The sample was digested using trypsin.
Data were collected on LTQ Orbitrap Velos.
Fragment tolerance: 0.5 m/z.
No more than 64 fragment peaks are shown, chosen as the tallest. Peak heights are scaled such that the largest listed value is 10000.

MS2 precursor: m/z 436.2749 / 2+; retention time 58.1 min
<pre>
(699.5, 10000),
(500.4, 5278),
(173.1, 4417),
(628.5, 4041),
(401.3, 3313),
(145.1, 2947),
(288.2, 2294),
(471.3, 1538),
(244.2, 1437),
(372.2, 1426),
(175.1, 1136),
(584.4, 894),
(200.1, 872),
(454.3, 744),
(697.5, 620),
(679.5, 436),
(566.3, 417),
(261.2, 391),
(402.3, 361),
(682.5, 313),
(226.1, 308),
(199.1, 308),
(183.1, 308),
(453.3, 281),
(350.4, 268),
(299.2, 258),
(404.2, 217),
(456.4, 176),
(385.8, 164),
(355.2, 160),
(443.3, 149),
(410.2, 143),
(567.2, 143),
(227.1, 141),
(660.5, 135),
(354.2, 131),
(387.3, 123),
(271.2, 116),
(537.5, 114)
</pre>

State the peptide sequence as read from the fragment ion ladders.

The precursor at m/z 436.2749, charge 2+, has a neutral mass of 870.535 Da.

The y series is read from the C-terminus and starts from water plus a proton (19.018):
y1 175.1: +156.1 = R
y2 288.2: +113.1 = L/I
y3 401.3: +113.1 = L/I
y4 500.4: +99.1 = V
y5 628.5: +128.1 = K/Q
y6 699.5: +71.0 = A
From the last y ion to the intact peptide (MH+): 172.0 = a gap consistent with A + T, or D + G

b series (read from the N-terminus; start 1.007, a proton):
b2 173.1: +172.1 = a gap consistent with A + T, or D + G
b3 244.2: +71.1 = A
b4 372.2: +128.0 = K/Q
b5 471.3: +99.1 = V
b6 584.4: +113.1 = L/I
b7 697.5: +113.1 = L/I
Beyond the last b ion, up to the whole peptide (MH+, less water): 156.0 = R

Reading, N- to C-terminus: (172.1 Da)A(K/Q)VLLR (unresolved stretches are given as masses). L = Leu or Ile.

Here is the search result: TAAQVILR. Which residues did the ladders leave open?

- TA: calculated 172.085, observed 172.1
Whole peptide: calculated 870.529 Da, measured 870.535.

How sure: 99%
Matched peaks: 145.1 = a2; 173.1 = b2; 175.1 = y1; 226.1 = b3-H2O; 244.2 = b3; 288.2 = y2; 350.4 = y6 2+; 354.2 = b4-H2O; 372.2 = b4; 401.3 = y3; 402.3 = y3 M+1; 453.3 = b5-H2O; 454.3 = b5-NH3; 471.3 = b5; 500.4 = y4; 566.3 = b6-H2O; 584.4 = b6; 628.5 = y5; 679.5 = b7-H2O; 682.5 = y6-NH3; 697.5 = b7; 699.5 = y6